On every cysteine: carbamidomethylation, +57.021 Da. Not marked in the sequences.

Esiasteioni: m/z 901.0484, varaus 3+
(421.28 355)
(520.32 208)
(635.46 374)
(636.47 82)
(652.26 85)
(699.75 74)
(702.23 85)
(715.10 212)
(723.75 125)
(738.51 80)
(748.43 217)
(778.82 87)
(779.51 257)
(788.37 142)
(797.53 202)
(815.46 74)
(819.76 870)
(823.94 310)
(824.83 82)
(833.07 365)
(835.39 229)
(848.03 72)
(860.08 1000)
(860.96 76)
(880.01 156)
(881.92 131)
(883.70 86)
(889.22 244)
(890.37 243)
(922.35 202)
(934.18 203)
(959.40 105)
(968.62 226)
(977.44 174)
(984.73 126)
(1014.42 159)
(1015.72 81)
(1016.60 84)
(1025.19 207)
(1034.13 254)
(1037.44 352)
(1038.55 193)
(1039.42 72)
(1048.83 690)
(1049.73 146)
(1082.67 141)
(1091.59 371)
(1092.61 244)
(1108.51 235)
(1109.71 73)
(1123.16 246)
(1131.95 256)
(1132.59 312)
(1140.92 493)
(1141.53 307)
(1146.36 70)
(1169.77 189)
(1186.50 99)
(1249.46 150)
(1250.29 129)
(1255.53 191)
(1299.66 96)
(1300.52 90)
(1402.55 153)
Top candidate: SNCGTNHGSVGDIM[+15.9949]FADSSIDVGCGK 99%
PTMs: oxidation on M14 | Calculated mass: 2700.1214 Da | Mass error: +0.7 ppm | Intensity explained: 48% | Species: Verticillium longisporum
Fragment ions: 421.28 -> y4, 520.32 -> y5, 635.46 -> y6, 748.43 -> y7, 835.39 -> y8, 922.35 -> y9, 1037.44 -> y10, 1108.51 -> y11, 1255.53 -> y12, 1402.55 -> y13, 1014.42 -> b10, 1186.50 -> b12, 1299.66 -> b13, 723.75 -> b14++, 797.53 -> b15++, 833.07 -> b16++, 934.18 -> b18++, 977.44 -> b19++, 1034.13 -> b20++, 1140.92 -> b22++, 1169.77 -> b23++, 1249.46 -> b24++, 788.37 -> b15-H2O++, 823.94 -> b16-H2O++, 968.62 -> b19-H2O++, 1082.67 -> b21-H2O++ or y21-H2O++, 1091.59 -> y21++ or b21++, 636.47 -> y6 13C, 1038.55 -> y10 13C, 1300.52 -> b13 13C

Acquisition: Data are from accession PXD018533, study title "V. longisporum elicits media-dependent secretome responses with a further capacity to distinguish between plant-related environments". Material from Verticillium longisporum was analysed. The digest was prepared with trypsin. The fragmentation method was CID, and the measurements were made on LTQ Orbitrap Velos. Fragment tolerance: 0.5 m/z.